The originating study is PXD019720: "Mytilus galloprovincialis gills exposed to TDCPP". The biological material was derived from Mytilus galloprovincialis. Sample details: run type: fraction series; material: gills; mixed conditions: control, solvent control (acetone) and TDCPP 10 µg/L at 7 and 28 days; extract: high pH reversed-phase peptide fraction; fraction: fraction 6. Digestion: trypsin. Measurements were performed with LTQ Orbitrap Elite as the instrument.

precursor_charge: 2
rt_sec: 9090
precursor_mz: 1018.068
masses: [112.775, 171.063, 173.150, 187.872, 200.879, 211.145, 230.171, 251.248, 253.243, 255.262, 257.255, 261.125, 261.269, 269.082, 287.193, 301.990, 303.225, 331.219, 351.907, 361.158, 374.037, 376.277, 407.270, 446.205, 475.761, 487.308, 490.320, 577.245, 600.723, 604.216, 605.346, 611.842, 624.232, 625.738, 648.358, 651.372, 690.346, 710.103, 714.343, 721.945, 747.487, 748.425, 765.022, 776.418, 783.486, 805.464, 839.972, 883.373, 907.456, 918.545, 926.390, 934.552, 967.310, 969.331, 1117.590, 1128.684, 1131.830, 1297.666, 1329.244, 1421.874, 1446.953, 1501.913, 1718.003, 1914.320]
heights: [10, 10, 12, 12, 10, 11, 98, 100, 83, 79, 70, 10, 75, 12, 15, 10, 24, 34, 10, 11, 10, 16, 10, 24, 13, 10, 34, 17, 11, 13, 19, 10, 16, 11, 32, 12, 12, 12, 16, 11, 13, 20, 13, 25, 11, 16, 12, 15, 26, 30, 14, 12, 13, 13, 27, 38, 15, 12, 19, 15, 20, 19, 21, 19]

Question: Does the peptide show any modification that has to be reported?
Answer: Yes, the peptide bears a TMT 6/10/11-plex tag on the N-terminus and a TMT 6/10/11-plex tag on K14.

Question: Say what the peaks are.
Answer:
| m/z | ion |
|---|---|
| 230.17 | cleaved tag |
| 1128.68 | y8 |
| 490.32 | y2 |
| 331.22 | b1 |
| 648.36 | b4 |
| 918.55 | y6 |
| 1117.59 | b8 |
| 907.46 | b6 |
| 776.42 | b5 |
| 446.21 | internal-PYGQ |
| 303.23 | a1 |
| 748.43 | a5 |
| 605.35 | y3 |
| 577.25 | internal-PYGQM |
| 376.28 | y1 |
| 805.46 | y5 |

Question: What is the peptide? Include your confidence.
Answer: {"[+229.1629]-TPYGQMPILTVDNK[+229.1629]": "99%"}

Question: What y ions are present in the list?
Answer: y1, y2, y3, y5, y6 and y8.

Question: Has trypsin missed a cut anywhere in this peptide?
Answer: Count: 0.

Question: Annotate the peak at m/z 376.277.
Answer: The peak at m/z 376.277 is the ion y1, which here means the last residue (K), charge 1+.